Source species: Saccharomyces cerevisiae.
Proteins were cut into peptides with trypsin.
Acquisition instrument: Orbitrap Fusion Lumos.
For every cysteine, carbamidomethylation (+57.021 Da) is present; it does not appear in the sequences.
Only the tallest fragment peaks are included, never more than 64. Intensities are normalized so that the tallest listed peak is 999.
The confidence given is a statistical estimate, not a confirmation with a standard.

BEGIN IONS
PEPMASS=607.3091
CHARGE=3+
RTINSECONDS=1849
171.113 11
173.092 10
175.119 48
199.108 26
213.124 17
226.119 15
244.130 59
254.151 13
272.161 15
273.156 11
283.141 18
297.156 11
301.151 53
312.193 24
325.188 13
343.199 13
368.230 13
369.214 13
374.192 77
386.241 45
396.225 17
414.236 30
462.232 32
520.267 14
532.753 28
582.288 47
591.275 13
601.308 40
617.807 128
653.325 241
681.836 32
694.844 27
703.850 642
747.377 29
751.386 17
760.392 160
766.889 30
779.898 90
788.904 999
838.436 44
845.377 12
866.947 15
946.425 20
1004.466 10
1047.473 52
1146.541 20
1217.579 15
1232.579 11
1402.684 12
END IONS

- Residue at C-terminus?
  Arginine (R)

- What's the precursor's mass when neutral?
  1818.905 Da [(m/z − 1.00728) × 3].

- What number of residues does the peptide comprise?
  Residues: 18.

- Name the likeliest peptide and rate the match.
  SGVGLTAAVTTDRETGER
Probability: 99%

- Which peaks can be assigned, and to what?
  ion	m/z
int. GL	171.113
int. TA	173.092
y1	175.119
b3-H2O	226.119
b3	244.130
int. GLT-H2O	254.151
int. GLT	272.161
a4	273.156
b4-H2O	283.141
b4	301.151
int. GLTA	343.199
y6++	374.192
a5	386.241
b5-H2O	396.225
b5	414.236
y4	462.232
y9++	532.753
y10++	582.288
y5	591.275
precursor-H2O+++	601.308
y11++	617.807
y12++	653.325
y13-H2O++	694.844
y13++	703.850
y6	747.377
y14-H2O++	751.386
y14++	760.392
y15-H2O++	779.898
y15++	788.904
y16++	838.436
y7-NH3	845.377
y17++	866.947
y8-NH3	946.425
y9-NH3	1047.473
y10-NH3	1146.541
y11-NH3	1217.579

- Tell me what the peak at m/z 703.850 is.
  m/z: 703.850 | Ion: y13++ | Description: the last 13 residues (TAAVTTDRETGER), charge 2+

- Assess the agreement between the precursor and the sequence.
  The m/z calculates to 607.3097, so the error is -0.9 ppm.